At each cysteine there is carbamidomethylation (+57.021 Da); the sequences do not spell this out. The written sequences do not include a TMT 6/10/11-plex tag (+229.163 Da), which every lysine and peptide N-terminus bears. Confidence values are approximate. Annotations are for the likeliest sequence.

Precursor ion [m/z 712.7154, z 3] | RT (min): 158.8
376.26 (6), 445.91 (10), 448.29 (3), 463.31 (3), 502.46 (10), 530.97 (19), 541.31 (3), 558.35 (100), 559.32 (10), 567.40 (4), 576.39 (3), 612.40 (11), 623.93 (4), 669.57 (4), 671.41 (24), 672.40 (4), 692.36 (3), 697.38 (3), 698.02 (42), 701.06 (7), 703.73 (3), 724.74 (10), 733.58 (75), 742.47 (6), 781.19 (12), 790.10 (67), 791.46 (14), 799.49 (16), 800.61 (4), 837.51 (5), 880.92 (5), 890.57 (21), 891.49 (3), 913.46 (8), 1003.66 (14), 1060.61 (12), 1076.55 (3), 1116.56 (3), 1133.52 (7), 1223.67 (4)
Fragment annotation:
558.35	y5
671.41	y6 +L
742.47	y7 +A
799.49	y8 +G
913.46	y9 +N
1076.55	y10 +Y
1133.52	y11 +G
567.40	y11^2+
623.93	y12^2+ +L
692.36	b4
791.46	b5 +V
890.57	b6 +V
445.91	b6^2+
1003.66	b7 +L
502.46	b7^2+
1060.61	b8 +G
530.97	b8^2+
1223.67	b9 +Y
612.40	b9^2+
669.57	b10^2+ +N
698.02	b11^2+ +G
733.58	b12^2+ +A
790.10	b13^2+ +L
541.31	y5-17
448.29	y9-18^2+
1116.56	y11-17
724.74	b12-18^2+
781.19	b13-18^2+
559.32	y5 iso1
672.40	y6 iso1
800.61	y8 iso1
891.49	b6 iso1
Possible sequences:
1) YGELVVLGYNGALPNGDR: 0.99
PTMs: only the fixed ones | Molecular formula: C93[13C]4H151N24[15N]O29 | Calculated mass: 2135.1214 Da | Mass error: +1.4 ppm | Intensity explained: 94% | Bonds covered: 10 of 17 | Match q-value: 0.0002 | Protein: E3 ubiquitin-protein ligase pellino homolog 2 (PELI2, Q9HAT8) | Organism: Homo sapiens | Order taken from the database: Y1-L4, P14-R18

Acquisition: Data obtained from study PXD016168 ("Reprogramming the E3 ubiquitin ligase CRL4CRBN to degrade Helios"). The sample comes from Homo sapiens. Experimental condition: run type: fraction series; strain: Jurkat; material: cells; health: T-cell acute lymphoblastic leukemia cell line; time: 4 hours; tmt channels: vehicle (DMSO) x3, ALV1 1 µM, ALV2 1 µM; fraction: 9. Enzyme: trypsin. For these measurements the instrument was Orbitrap Fusion Lumos and fragmentation was done by CID. Fragments were measured at unit resolution, so match them within 0.5 m/z.